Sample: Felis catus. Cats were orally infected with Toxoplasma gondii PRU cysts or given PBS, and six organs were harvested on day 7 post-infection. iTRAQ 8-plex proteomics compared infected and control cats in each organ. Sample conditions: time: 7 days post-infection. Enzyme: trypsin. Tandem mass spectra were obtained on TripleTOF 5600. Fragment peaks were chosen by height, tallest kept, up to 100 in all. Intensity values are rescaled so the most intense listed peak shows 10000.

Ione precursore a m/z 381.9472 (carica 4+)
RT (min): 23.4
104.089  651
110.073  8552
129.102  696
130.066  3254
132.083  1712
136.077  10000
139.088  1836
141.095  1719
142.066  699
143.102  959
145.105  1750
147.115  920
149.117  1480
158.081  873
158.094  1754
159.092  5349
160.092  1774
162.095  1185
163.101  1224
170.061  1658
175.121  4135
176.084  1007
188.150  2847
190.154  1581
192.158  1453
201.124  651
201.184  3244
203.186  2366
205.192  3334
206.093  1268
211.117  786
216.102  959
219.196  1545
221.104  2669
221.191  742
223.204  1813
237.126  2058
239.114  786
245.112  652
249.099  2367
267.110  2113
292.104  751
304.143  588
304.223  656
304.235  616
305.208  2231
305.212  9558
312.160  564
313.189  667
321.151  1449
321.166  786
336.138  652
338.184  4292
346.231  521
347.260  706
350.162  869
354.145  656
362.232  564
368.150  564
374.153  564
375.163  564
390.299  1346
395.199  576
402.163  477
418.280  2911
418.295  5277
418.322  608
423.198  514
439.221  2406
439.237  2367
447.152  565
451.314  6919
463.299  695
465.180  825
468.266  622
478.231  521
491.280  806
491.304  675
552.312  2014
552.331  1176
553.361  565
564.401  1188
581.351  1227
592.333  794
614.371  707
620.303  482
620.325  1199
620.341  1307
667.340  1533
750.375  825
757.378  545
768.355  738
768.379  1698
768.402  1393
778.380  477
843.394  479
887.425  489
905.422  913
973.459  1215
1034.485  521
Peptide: [iTRAQ8plex]-WEHTDLTYR (prob. 0.99)
Chemical formula: C62[13C]7H101N18[15N]O20; Precursor mass error: -5.1 ppm; Explained intensity: 37%; Bonds covered: 8 of 8; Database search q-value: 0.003; Protein's organism: Felis catus; Residues whose order the peaks leave open: none
Peak annotations: 110.073 imm. H, 136.077 imm. Y, 158.094 y1-17, 159.092 imm. W, 175.121 y1, 211.117 y3-18^2+, 305.212 tag ion, 321.151 y2-17, 338.184 y2, 439.237 y3, 463.299 a1, 478.231 b5-18^2+, 552.312 y4, 592.333 a2, 620.341 b2, 667.340 y5, 750.375 y6-18, 768.379 y6, 887.425 y7-18, 973.459 b5, 1034.485 y8